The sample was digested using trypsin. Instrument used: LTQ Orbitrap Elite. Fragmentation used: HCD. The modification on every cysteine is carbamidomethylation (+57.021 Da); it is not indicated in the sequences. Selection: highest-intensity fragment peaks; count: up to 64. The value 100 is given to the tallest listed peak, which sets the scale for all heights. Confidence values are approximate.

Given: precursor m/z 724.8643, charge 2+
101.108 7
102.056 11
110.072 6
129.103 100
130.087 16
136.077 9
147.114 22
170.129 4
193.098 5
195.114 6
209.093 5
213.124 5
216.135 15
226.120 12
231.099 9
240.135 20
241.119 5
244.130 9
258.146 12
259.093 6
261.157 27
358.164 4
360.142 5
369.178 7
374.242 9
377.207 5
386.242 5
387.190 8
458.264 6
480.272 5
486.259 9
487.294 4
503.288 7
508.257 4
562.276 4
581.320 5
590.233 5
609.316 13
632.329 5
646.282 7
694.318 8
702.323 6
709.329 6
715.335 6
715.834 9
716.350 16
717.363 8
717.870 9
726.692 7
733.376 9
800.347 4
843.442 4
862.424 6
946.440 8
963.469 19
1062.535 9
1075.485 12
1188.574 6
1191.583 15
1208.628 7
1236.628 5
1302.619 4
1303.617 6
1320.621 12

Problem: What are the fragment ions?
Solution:
147.114 → y1 +K
261.157 → y2 +N
374.242 → y3 +L
503.288 → y4 +E
632.329 → y5 +E
733.376 → y6 +T
862.424 → y7 +E
963.469 → y8 +T
1062.535 → y9 +V
1191.583 → y10 +E
1320.621 → y11 +E
258.146 → b2 +KE
387.190 → b3 +E
486.259 → b4 +V
716.350 → b6 +TE
946.440 → b8 +TE
1075.485 → b9 +E
1188.574 → b10 +L
1302.619 → b11 +N
129.103 → y1-H2O
130.087 → y1-NH3
244.130 → y2-NH3
240.135 → b2-H2O
241.119 → b2-NH3
369.178 → b3-H2O
101.108 → a1
458.264 → a4
231.099 → TE internal
259.093 → EE internal
358.164 → EEV internal
360.142 → ETE internal
102.056 → imm E
1303.617 → b11 isotope

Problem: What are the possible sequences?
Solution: KEEVTETEELNK
Reliability: 99%
Other possibilities: none found

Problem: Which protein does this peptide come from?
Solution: Heat shock protein 90 homolog (HSP90, P46598), residues 258 to 269.